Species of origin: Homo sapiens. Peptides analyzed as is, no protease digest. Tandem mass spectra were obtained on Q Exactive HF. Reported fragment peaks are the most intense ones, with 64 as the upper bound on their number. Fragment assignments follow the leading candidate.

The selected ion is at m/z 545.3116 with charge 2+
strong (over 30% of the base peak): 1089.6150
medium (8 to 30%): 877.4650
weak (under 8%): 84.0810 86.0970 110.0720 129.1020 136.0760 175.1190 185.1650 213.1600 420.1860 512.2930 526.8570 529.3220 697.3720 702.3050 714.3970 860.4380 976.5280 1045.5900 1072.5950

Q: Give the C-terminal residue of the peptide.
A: R, arginine.

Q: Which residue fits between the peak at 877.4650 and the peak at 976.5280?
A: Spacing 99.0630 -> valine (V), residue mass 99.0684.

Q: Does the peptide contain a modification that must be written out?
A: No, there is none to report.

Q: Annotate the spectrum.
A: 175.1190 y(1) +R, 529.3220 y(4) +PRT, 714.3970 y(6) +GQ, 877.4650 y(7) +Y, 976.5280 y(8) +V, 213.1600 b(2) +IV, 512.2930 y(4)-NH3, 697.3720 y(6)-NH3, 860.4380 y(7)-NH3, 185.1650 a(2), 1089.6150 precursor, 86.0970 immonium L/I, 136.0760 immonium Y

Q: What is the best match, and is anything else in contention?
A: IVYGQPRTR, 95%

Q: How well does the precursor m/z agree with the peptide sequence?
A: We calculate m/z 545.3118, so the error is -0.4 ppm.

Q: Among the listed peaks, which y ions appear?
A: y1, y4, y6, y7 and y8.

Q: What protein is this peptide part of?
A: Serine palmitoyltransferase 2 (SPTLC2, O15270), residues 296 to 304.